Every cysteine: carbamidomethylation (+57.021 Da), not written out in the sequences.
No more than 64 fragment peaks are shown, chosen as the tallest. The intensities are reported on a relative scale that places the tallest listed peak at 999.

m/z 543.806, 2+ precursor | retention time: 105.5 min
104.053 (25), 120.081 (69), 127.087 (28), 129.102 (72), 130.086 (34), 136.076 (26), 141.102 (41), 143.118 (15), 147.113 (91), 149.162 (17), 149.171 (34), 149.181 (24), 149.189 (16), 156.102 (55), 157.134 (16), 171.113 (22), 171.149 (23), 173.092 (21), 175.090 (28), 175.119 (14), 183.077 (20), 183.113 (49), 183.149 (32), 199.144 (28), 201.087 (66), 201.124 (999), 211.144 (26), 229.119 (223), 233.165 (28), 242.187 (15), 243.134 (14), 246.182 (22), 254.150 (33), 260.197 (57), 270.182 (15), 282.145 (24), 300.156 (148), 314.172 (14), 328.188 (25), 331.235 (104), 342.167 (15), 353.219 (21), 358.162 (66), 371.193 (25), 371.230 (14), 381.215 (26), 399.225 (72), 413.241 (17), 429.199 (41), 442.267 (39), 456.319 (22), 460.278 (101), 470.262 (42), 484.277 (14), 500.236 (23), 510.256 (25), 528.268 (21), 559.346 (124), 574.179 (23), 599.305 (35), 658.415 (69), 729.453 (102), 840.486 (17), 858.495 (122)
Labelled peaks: 201.124 = a2 | 229.119 = b2 | 300.156 = int(EAV) | 559.346 = y5 | 858.495 = y8 | 331.235 = y3 | 729.453 = y7 | 460.278 = y4 | 147.113 = y1 | 129.102 = y1-18 | 399.225 = int(EAVV) | 658.415 = y6 | 358.162 = b3 | 201.087 = int(EA) | 260.197 = y2 | 429.199 = b4 | 442.267 = y4-18 | 130.086 = y1-17 | 199.144 = int(VV) | 510.256 = b5-18 | 328.188 = int(VVE) | 282.145 = int(EAV-18) | 171.149 = int(VV-28) | 171.113 = int(AV) | 173.092 = int(EA-28) | 528.268 = b5 | 183.077 = int(EA-18) | 840.486 = y8-18 | 413.241 = int(IEAV) | 242.187 = y2-18 | 143.118 = int(AV-28) | 270.182 = int(AVV) | 314.172 = int(IEA) | 243.134 = int(IE)
Best hit: DIEAVVEALK
Confidence: 99%
Mods: none | Calculated mass: 1085.5968 Da | Share of listed intensity explained: 77% | Cleavages seen: 8 of 9 | Protein's organism: Fusobacterium nucleatum | Stretches of unproven order: D1-I2

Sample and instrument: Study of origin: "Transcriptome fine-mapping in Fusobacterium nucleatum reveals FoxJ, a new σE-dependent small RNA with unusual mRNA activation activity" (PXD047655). The sample originates from Fusobacterium nucleatum subsp. nucleatum ATCC 23726. Sample conditions: strain: ATCC 23726; material: cells; genome: NZ_CP028109.1. The proteins underwent trypsin digestion. Tandem mass spectra were obtained on Orbitrap Fusion by means of HCD fragmentation.